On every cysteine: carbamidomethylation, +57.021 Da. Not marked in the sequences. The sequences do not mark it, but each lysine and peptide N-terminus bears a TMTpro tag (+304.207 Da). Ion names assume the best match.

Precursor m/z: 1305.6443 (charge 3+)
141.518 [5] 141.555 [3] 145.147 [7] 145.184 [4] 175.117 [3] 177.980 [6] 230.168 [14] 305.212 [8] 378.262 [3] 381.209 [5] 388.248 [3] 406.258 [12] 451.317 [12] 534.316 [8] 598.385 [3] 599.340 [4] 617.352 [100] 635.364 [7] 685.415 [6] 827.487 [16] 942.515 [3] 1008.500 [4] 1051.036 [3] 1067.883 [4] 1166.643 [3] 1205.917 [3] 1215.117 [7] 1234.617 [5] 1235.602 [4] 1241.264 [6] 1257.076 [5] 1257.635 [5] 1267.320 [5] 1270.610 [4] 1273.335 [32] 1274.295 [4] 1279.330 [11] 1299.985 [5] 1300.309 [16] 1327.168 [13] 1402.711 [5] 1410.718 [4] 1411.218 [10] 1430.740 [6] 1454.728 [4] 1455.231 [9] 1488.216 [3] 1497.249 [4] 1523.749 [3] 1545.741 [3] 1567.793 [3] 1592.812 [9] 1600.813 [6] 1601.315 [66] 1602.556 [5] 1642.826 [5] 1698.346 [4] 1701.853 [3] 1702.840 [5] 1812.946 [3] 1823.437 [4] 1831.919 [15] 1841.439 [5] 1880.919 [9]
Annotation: intact tag = 305.212, a1 = 378.262, PPVS internal = 381.209, b1 = 406.258, y1 = 451.317, b2 = 534.316, y2 = 598.385, b3-H3PO4 = 617.352, y3 = 685.415, y5 = 827.487, y6 = 942.515, b6 = 1008.500, y8 = 1234.617, parent-NH3+++ = 1299.985, parent-NH3+++ M+1 = 1300.309, y23++ = 1410.718, y23++ M+1 = 1411.218, y10 = 1430.740, y27++ = 1600.813, y13 = 1701.853
Ranked matches:
#1 TQT[+79.9663]PPVSPAPQPTEERLPSSPVYEDAASFK (prob. 0.75)
#2 TQTPPVS[+79.9663]PAPQPTEERLPSSPVYEDAASFK (prob. 0.15)
Positional isomers that this scan does not fully resolve.
Measured neutral mass: 3913.911 Da

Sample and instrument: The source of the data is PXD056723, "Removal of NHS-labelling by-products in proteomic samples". The study's record names Homo sapiens and Bos taurus. Experimental condition: strain: Expi293; material: cell line tryptic peptides; treatment: pooled quench conditions; extract: phosphopeptide enriched (Zr IMAC); pooled channels: Tris, hydroxylamine, methylamine quench. Protease: trypsin. Fragmentation: HCD; instrument: Orbitrap Ascend.